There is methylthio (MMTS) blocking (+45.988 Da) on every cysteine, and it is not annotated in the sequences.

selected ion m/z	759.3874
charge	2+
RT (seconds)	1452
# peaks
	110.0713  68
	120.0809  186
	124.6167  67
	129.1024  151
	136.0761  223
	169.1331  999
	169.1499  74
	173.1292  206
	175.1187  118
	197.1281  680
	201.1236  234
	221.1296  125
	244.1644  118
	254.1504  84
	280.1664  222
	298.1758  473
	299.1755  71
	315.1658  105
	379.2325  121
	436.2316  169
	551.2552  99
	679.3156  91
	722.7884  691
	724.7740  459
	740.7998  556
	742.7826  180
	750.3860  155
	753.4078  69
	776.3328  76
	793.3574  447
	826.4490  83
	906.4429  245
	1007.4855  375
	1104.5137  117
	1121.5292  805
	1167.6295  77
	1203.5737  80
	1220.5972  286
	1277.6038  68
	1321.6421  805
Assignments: 175.12 is y1 | 436.23 is y3 | 551.26 is y4 | 679.32 is y5 | 793.36 is y6 | 906.44 is y7 | 1007.49 is y8 | 1121.53 is y9 | 1220.60 is y10 | 1321.64 is y11 | 197.13 is b2 | 298.18 is b3 | 776.33 is y6-NH3 | 1104.51 is y9-NH3 | 1203.57 is y10-NH3 | 280.17 is b3-H2O | 379.23 is b4-H2O | 169.13 is a2 | 750.39 is precursor-H2O^2 | 173.13 is VT-CO internal | 201.12 is VT internal | 315.17 is TVN internal | 120.08 is imm. F
ID: PVTVNTLNQDNFR (prob. 99%)
Error: -2.1 ppm | Explained intensity: 69% | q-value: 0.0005 | Precursor neutral mass: 1516.760 Da | Residues the ladder does not order: P1-V2, N11-F12

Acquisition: Digestion protease: trypsin. Instrument and fragmentation method: Orbitrap Exploris 480, HCD.